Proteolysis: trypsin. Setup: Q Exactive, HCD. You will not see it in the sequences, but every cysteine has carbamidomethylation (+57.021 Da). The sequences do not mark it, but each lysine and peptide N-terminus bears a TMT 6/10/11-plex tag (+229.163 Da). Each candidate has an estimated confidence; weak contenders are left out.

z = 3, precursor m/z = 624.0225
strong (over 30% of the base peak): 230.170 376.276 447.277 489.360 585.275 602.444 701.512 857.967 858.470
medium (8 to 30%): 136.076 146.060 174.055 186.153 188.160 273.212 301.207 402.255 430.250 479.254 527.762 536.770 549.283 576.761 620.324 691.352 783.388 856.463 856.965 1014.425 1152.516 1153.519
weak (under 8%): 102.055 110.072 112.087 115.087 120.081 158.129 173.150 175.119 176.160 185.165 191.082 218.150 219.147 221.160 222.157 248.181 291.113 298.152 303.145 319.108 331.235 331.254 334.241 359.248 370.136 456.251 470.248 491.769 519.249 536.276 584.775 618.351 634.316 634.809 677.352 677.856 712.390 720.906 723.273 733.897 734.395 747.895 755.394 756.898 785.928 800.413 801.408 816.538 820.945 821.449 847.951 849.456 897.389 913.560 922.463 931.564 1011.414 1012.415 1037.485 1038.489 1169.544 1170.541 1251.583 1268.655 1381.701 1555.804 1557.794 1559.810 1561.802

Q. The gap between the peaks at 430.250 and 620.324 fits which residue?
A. Taking the difference yields 190.074, in agreement with tryptophan (W) with oxidation to kynurenine, residue mass 190.074.

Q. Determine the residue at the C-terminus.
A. Residue: lysine (K).

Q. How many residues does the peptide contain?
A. The peptide has 11 residues.

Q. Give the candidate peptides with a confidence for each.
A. AEW[+3.9949]YRDDVLLK
Certainty: 90%

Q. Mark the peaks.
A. {"y1": 376.276, "y2": 489.360, "y3": 602.444, "y4": 701.512, "y5": 816.538, "y6": 931.564, "y9^2": 720.906, "b1": 301.207, "b2": 430.250, "b3": 620.324, "b4": 783.388, "b5^2": 470.248, "b6^2": 527.762, "b7": 1169.544, "b7^2": 585.275, "b8^2": 634.809, "b9": 1381.701, "b9^2": 691.352, "b10^2": 747.895, "y1-NH3": 359.248, "y6-H2O": 913.560, "y9-NH3^2": 712.390, "b5-NH3": 922.463, "b6-NH3": 1037.485, "b6-NH3^2": 519.249, "b7-NH3": 1152.516, "b7-NH3^2": 576.761, "b8-NH3": 1251.583, "a1": 273.212, "a2": 402.255, "a4": 755.394, "precursor-NH3^3": 618.351, "imm. E": 102.055, "imm. R-NH3": 112.087, "imm. Y": 136.076, "whole tag": 230.170, "b7-NH3 isotope": 1153.519, "b7 isotope": 1170.541}

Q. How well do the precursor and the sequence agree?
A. The deviation from the calculated m/z of 624.0207 is +2.9 ppm.

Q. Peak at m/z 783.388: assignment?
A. The peak at m/z 783.388 comes from b4, that is, the first 4 residues (AEWY), charge 1+.

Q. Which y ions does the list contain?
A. y1, y2, y3, y4, y5, y6 and y9.